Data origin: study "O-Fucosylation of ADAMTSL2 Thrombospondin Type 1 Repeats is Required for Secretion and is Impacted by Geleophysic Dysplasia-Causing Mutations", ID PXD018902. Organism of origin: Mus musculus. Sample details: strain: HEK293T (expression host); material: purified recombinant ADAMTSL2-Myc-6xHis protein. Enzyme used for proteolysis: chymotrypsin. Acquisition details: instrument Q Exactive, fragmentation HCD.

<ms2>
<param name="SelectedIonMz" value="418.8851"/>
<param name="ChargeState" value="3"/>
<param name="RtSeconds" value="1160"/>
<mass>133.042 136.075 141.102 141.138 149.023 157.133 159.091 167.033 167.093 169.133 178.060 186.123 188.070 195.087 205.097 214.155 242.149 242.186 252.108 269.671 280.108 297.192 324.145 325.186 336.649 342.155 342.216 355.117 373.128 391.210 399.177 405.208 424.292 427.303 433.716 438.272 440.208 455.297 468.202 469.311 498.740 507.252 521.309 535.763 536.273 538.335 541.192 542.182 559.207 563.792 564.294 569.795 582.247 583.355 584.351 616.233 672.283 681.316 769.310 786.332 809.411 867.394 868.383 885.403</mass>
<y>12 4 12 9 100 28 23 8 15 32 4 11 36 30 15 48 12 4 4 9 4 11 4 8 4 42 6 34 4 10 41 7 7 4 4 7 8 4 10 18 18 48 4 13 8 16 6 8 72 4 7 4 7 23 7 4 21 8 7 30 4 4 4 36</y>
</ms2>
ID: (cam)-AIKVNLC(cam)GHW, probability 90%
PTMs: carbamidomethylation on the N-terminus and carbamidomethylation on C7 | Molecular formula: C56H87N17O14S | Precursor error: -0.4 ppm | Matched intensity: 58% | Protein's organism: Mus musculus | Residues the ladder does not order: none
Fragment ions:
ion	m/z
C(cam) immonium	133.042
W immonium	159.091
internal-GH-CO	167.093
internal-GH	195.087
y1	205.097
a2	214.155
b2	242.149
internal-IK	242.186
y4^2	280.108
y2-H2O	324.145
y5^2	336.649
y2	342.155
internal-C(cam)GH	355.117
y3	399.177
internal-IKVN	455.297
internal-LC(cam)GH	468.202
b4	469.311
y8-NH3^2	498.740
y8^2	507.252
y4-H2O	541.192
y4	559.207
y9^2	563.792
b5	583.355
y5	672.283
y6-NH3	769.310
y6	786.332
y7-NH3	868.383
y7	885.403